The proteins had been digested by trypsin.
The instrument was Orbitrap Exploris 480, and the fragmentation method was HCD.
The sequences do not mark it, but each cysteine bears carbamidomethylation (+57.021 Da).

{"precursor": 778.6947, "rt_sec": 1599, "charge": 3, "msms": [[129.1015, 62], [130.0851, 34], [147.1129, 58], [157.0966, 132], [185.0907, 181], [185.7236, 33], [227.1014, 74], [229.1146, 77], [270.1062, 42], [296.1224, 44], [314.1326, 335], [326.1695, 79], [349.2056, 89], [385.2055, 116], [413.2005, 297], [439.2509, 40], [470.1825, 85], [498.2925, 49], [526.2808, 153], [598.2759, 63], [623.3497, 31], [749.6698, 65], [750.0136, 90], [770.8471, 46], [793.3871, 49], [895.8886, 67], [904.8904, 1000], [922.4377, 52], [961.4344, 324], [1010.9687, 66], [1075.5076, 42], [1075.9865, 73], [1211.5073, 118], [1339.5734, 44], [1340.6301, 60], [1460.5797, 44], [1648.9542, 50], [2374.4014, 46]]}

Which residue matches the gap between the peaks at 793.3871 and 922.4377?
They sit 129.0506 apart, and that matches glutamate (E) (residue mass 129.0426).

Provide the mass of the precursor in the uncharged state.
It is 2333.062 Da, since (m/z − 1.00728) × 3 gives that value.

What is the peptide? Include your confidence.
SPEVLPGDAEKCEESEEVTTK - firm, 99%

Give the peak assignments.
129.1015 is y1-H2O | 130.0851 is y1-NH3 | 147.1129 is y1 | 157.0966 is a2 | 185.0907 is b2 | 227.1014 is PE internal | 270.1062 is PGD internal | 296.1224 is b3-H2O | 314.1326 is b3 | 326.1695 is PEV internal | 349.2056 is y3 | 385.2055 is a4 | 413.2005 is b4 | 439.2509 is PEVL internal | 470.1825 is PGDAE internal | 498.2925 is a5 | 526.2808 is b5 | 598.2759 is PGDAEK internal | 793.3871 is y7 | 895.8886 is y16-H2O(2+) | 904.8904 is y16(2+) | 922.4377 is y8 | 961.4344 is y17(2+) | 1010.9687 is y18(2+) | 1211.5073 is y10